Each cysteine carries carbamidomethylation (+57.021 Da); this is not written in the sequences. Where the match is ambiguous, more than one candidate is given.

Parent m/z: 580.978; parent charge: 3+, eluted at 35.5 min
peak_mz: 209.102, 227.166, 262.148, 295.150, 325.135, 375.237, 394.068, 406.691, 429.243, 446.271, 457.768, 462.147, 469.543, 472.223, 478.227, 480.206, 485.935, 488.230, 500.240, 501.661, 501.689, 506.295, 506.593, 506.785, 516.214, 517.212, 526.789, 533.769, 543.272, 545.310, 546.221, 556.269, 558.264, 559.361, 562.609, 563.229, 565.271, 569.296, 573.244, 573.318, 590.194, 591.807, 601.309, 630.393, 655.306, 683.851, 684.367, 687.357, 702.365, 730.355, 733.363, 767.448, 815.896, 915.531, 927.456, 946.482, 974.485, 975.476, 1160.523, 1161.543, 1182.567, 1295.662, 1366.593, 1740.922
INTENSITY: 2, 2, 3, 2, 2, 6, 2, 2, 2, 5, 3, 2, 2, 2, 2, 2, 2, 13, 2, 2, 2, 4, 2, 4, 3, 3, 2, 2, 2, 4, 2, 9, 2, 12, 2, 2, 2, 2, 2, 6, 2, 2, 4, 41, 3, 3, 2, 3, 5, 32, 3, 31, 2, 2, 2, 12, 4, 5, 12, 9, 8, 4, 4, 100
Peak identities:
* 209.102 = internal HA
* 262.148 = y2
* 375.237 = y3
* 429.243 = y4-NH3
* 446.271 = y4
* 457.768 = y8^2
* 488.230 = b4
* 506.295 = y9^2
* 556.269 = b9^2
* 559.361 = y5
* 573.318 = a5
* 601.309 = b5
* 630.393 = y6
* 683.851 = b12^2
* 702.365 = a6
* 730.355 = b6
* 767.448 = y7
* 946.482 = a8
* 974.485 = b8
* 1182.567 = b10
* 1295.662 = b11
* 1740.922 = prec
Candidates, best first:
1. MRAEIEPFHAIAISR, 99%
PTMs: none
Calculated monoisotopic mass: 1739.9141 Da
Bond coverage: 10 of 14
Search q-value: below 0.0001
Protein: Aminotransferase (CCNA_02539, A0A0H3CCD5)
Protein positions: 1-15
Taxon: Caulobacter vibrioides

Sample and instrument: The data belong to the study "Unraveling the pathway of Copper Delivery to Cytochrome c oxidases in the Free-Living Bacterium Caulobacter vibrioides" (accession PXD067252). The material is from Caulobacter vibrioides NA1000. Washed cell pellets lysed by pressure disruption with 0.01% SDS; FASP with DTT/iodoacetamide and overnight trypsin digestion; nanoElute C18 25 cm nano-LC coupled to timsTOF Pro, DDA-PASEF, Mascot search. The sample: strain: NA1000; material: whole cells. The proteins were cleaved with trypsin. These spectra were measured on timsTOF Pro.